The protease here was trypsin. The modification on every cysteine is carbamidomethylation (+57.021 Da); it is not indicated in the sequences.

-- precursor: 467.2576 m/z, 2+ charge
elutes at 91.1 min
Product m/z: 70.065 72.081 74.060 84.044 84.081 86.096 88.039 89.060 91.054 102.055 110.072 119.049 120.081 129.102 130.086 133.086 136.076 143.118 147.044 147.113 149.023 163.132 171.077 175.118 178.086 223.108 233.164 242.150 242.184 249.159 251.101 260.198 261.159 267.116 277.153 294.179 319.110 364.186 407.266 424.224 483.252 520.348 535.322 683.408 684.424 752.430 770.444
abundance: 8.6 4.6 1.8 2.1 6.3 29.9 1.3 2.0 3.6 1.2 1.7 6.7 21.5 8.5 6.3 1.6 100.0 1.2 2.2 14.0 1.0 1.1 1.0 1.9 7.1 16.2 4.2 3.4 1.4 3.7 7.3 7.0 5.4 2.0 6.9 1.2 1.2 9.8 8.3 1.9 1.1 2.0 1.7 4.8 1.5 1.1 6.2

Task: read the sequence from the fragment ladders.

Converting the precursor at m/z 467.2576 (2+) to neutral mass gives 932.501 Da.

Reading the y ions from the C-terminus, with water plus a proton (19.018) as the start:
y1 147.113: +128.095 = K
y2 260.198: +113.085 = L/I
y3 407.266: +147.068 = F
y4 520.348: +113.082 = L/I
y5 683.408: +163.060 = Y
y6 770.444: +87.036 = S
Gap from the last y ion to MH+: 163.06 = Y

Answer: the peptide is YSYLFLK, with calculated mass 932.501 Da. Note that the steps do not separate L from I.

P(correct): 99%
Interpreted peaks: 147.11 [y1] | 260.20 [y2] | 407.27 [y3] | 520.35 [y4] | 683.41 [y5] | 770.44 [y6] | 251.10 [b2] | 129.10 [y1-H2O] | 130.09 [y1-NH3] | 242.18 [y2-H2O] | 752.43 [y6-H2O] | 223.11 [a2] | 233.16 [int LF-CO] | 249.16 [int YL-CO] | 261.16 [int LF] | 277.15 [int YL] | 364.19 [int SYL] | 424.22 [int YLF] | 84.08 [Imm-K-NH3] | 86.10 [Imm-L/I] | 120.08 [Imm-F] | 136.08 [Imm-Y]